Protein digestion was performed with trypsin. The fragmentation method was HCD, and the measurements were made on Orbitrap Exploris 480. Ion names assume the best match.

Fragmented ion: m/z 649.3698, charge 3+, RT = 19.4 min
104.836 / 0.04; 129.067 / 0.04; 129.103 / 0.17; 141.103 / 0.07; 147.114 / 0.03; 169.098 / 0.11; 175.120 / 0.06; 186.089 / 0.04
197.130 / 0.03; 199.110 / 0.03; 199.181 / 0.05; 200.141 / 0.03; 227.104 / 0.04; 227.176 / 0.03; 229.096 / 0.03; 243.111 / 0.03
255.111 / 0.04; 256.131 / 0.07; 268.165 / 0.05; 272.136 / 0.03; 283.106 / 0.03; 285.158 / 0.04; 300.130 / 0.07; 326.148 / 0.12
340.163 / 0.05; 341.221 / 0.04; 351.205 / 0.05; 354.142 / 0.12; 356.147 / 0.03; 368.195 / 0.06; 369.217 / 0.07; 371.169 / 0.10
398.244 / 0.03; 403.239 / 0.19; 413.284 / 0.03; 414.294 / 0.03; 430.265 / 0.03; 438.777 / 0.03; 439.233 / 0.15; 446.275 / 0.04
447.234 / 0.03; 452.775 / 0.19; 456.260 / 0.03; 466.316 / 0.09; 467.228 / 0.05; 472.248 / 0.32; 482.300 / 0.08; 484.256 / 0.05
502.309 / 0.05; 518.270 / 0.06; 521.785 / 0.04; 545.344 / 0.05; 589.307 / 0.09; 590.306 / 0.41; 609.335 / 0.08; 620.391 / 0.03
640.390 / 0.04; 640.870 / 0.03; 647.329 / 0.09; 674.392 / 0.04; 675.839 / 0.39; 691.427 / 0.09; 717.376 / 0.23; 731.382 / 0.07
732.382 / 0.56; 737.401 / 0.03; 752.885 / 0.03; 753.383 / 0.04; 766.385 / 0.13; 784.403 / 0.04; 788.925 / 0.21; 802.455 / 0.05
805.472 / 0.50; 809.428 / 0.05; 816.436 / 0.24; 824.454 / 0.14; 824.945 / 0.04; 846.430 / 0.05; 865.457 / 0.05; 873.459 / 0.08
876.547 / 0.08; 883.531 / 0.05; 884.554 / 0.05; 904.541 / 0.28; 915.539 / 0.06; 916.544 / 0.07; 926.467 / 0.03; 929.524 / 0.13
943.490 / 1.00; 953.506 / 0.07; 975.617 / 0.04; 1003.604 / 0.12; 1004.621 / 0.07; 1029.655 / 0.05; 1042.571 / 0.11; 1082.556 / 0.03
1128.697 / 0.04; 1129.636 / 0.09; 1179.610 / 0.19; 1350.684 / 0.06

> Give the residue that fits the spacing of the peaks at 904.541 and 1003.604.
Delta = 99.063; match: valine (V) (residue mass 99.068).

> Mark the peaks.
175.120 -> y(1), 545.344 -> y(4), 846.430 -> y(7), 943.490 -> y(8), 472.248 -> y(8) 2+, 521.785 -> y(9) 2+, 466.316 -> b(4), 620.391 -> b(6), 691.427 -> b(7), 805.472 -> b(8), 403.239 -> b(8) 2+, 904.541 -> b(9), 452.775 -> b(9) 2+, 1003.604 -> b(10), 502.309 -> b(10) 2+, 200.141 -> y(3)-NH3 2+, 926.467 -> y(8)-NH3, 732.382 -> y(14)-NH3 2+, 788.925 -> y(15)-NH3 2+, 876.547 -> a(9), 975.617 -> a(10), 197.130 -> int(PV), 199.110 -> int(PE-CO), 227.104 -> int(PE), 243.111 -> int(GAN), 268.165 -> int(LPG), 285.158 -> int(ANV), 340.163 -> int(PGAN), 439.233 -> int(PGANV)

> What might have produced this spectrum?
1) RPVLPGANVVPEGDELKR (0.99)
Looks chimeric with: AGGNAIIGNPEESKYGLTR [z=3] - 129.067 -> b(2), 186.089 -> b(3), 300.130 -> b(4), 371.169 -> b(5), 446.275 -> y(4), 484.256 -> b(6), 609.335 -> y(5), 865.457 -> b(10), 953.506 -> y(8), 1082.556 -> y(9), 1179.610 -> y(10)